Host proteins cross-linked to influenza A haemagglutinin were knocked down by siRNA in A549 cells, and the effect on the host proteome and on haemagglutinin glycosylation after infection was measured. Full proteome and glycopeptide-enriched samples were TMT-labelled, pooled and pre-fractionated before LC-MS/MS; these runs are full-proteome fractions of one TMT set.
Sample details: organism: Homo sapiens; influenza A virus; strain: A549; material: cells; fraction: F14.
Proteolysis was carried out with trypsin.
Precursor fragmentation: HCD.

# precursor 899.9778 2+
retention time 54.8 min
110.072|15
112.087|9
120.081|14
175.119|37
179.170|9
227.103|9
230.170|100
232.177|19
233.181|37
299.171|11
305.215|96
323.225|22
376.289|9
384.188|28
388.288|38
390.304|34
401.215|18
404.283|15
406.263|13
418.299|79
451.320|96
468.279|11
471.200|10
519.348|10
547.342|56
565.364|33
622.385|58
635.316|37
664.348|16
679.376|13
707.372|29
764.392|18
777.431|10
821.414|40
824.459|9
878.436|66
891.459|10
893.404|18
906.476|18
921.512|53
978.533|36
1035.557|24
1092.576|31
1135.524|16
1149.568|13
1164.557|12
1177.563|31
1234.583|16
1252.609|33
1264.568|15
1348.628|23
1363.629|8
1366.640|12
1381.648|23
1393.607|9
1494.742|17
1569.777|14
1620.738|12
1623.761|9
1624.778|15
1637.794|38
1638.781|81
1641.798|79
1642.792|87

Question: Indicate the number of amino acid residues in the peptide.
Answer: Length: 11 residues.

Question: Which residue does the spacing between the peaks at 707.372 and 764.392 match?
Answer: Observed 57.020, residue mass 57.021, matched to glycine (G).

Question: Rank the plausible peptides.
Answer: (+304.21)-LEC(+57.02)GGGPW(+15.99)GNK(+304.21) (90%)

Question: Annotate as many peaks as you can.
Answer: 305.215: cleaved tag, 390.304: a1, 418.299: b1, 451.320: y1, 471.200: internal-PW(+15.99)GN, 519.348: a2, 547.342: b2, 565.364: y2, 622.385: y3, 679.376: a3, 707.372: b3, 764.392: b4, 821.414: b5, 824.459: y4, 878.436: b6, 891.459: parent-NH3++, 921.512: y5, 978.533: y6, 1035.557: y7, 1092.576: y8, 1149.568: a8, 1177.563: b8, 1234.583: b9, 1252.609: y9, 1348.628: b10, 1363.629: y10-H2O, 1381.648: y10